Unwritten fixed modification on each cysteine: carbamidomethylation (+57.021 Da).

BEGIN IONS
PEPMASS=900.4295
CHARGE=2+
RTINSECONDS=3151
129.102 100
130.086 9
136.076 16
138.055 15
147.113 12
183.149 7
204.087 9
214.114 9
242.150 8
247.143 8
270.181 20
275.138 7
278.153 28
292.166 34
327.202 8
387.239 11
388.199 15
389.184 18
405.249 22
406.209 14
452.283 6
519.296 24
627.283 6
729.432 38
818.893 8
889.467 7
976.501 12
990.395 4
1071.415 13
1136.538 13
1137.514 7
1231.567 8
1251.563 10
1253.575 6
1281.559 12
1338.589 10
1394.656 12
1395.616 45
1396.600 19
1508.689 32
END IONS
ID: YKLGSDCSCPILQMK, secure
Modifications: only the fixed ones; Elemental formula: C76H126N20O24S3; Monoisotopic mass: 1798.8416 Da; Share of listed intensity explained: 80%; Cleavages seen: 13 of 14; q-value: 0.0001; Protein match: Uncharacterized protein (DPMN_108189, A0A9D4QKP6); Species: Dreissena polymorpha
Peak labels:
129.102  y1-H2O
130.086  y1-NH3
136.076  immonium Y
147.113  y1
242.150  int. LQ
275.138  b2-NH3
278.153  y2
292.166  b2
387.239  b3-H2O
388.199  y3-H2O
389.184  y3-NH3
405.249  b3
406.209  y3
519.296  y4
729.432  y6
818.893  y14 2+
889.467  y7
976.501  y8
1071.415  b9
1136.538  y9
1251.563  y10
1281.559  b11
1338.589  y11
1394.656  b12
1395.616  y12
1508.689  y13

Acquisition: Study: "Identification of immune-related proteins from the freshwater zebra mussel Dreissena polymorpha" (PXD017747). Sample origin: Dreissena polymorpha. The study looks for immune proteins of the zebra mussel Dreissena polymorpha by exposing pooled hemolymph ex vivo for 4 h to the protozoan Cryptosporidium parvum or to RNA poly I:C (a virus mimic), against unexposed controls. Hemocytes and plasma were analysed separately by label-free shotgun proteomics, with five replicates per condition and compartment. The protease here was trypsin. Run on Q Exactive HF.